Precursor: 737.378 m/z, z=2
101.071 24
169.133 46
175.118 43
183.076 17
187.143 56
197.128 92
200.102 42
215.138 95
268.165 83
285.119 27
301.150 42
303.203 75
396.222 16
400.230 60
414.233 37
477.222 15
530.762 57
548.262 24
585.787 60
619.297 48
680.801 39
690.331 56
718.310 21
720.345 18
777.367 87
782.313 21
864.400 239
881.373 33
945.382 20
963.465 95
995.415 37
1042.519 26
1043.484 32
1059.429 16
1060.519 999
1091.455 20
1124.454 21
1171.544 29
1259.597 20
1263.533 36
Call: LTAQPVSSAAAAC[+57.0215]AR
Confidence in the match: confident, 99%
Monoisotopic mass: 1472.7406 Da; Cleavages seen: 10 of 14; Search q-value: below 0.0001; Protein match: Uncharacterized protein (TGME49_272000, S8GJ76); Species: Toxoplasma gondii; Residues the ladder does not order: L1-T2, A3-Q4, A12-A14
Fragment assignments: 175.12 y1, 477.22 y4, 548.26 y5, 619.30 y6, 690.33 y7, 777.37 y8, 864.40 y9, 963.47 y10, 1060.52 y11, 530.76 y11^2, 1259.60 y13, 215.14 b2, 414.23 b4, 1042.52 y11-H2O, 1043.48 y11-NH3, 1171.54 y12-NH3, 585.79 y12-H2O^2, 197.13 b2-H2O, 268.17 b3-H2O, 396.22 b4-H2O, 187.14 a2, 200.10 int. AQ, 301.15 int. TAQ, 101.07 Imm-Q

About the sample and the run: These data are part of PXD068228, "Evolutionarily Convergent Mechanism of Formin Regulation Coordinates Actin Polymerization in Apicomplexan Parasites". The sample analysed here came from Toxoplasma gondii ME49. The sample: strain: ME49; extract: in-gel tryptic digest. The peptides result from digestion with trypsin. MS/MS acquired on Orbitrap Eclipse.